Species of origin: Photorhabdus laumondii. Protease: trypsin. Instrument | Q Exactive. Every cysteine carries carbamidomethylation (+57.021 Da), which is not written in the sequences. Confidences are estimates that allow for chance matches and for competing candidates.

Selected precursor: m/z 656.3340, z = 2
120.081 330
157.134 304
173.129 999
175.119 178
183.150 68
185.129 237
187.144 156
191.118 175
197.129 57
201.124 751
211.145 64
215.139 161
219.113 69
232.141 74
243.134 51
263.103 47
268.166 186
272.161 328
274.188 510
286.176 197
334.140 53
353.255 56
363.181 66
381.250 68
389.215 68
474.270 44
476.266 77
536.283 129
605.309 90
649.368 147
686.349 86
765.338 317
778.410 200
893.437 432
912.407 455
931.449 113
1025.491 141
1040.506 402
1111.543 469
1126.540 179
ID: SLAFDELFDVR
Certainty: very high
Modified residues: none; Elemental formula: C60H90N14O19; Calculated monoisotopic mass: 1310.6507 Da; Precursor mass error: +2.1 ppm; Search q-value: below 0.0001; From protein: GTP pyrophosphokinase (relA, A0A6L9JLX8); Position in protein: 267-277; Organism: Photorhabdus laumondii
Assigned peaks: 120.08 -> F immonium | 157.13 -> int(LA-CO) | 173.13 -> a2+ | 175.12 -> y1+ | 185.13 -> int(LA) | 191.12 -> int(AF-CO) | 201.12 -> b2+ | 215.14 -> int(EL-CO) | 219.11 -> int(AF) | 243.13 -> int(EL) | 263.10 -> int(FD) | 272.16 -> b3+ | 274.19 -> y2+ | 334.14 -> int(AFD) | 389.22 -> y3+ | 536.28 -> y4+ | 649.37 -> y5+ | 778.41 -> y6+ | 893.44 -> y7+ | 1040.51 -> y8+ | 1111.54 -> y9+